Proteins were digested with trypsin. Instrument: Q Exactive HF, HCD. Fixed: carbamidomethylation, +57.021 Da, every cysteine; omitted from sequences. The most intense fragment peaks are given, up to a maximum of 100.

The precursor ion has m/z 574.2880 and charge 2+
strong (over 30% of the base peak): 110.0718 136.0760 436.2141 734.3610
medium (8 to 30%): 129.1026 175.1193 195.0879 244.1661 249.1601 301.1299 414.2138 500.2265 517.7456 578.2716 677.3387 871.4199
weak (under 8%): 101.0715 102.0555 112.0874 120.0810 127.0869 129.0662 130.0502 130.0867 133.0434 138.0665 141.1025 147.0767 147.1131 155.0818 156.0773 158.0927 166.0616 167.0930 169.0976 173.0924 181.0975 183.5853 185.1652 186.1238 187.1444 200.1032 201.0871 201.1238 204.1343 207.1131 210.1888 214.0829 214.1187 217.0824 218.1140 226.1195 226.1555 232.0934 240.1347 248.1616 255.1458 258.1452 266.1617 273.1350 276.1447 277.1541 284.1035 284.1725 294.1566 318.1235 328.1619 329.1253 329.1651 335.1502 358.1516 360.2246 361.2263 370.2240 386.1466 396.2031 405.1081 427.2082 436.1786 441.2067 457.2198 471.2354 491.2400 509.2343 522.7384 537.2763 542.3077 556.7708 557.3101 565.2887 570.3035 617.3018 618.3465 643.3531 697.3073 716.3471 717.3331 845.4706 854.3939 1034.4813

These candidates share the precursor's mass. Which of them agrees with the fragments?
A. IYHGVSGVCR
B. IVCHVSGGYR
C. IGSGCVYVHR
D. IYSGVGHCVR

A fits best.

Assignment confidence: very high, 99%
Explained peaks: {"H immonium": 110.0718, "R-NH3 immonium": 112.0874, "C(cam) immonium": 133.0434, "Y immonium": 136.0760, "y1-NH3": 158.0927, "internal-HG-CO": 167.0930, "y1": 175.1193, "internal-HG": 195.0879, "a2": 249.1601, "internal-YH-CO": 273.1350, "b2": 277.1541, "internal-HGV": 294.1566, "internal-YH": 301.1299, "y2-NH3": 318.1235, "y2": 335.1502, "internal-YHG": 358.1516, "b3-H2O": 396.2031, "b3": 414.2138, "y8-H2O++": 427.2082, "y8++": 436.2141, "internal-YHGV": 457.2198, "b4": 471.2354, "y4": 491.2400, "y9-NH3++": 509.2343, "y9++": 517.7456, "a5": 542.3077, "b5": 570.3035, "y5": 578.2716, "y6": 677.3387, "y7-H2O": 716.3471, "y7-NH3": 717.3331, "y7": 734.3610, "y8-NH3": 854.3939, "y8": 871.4199, "y9": 1034.4813}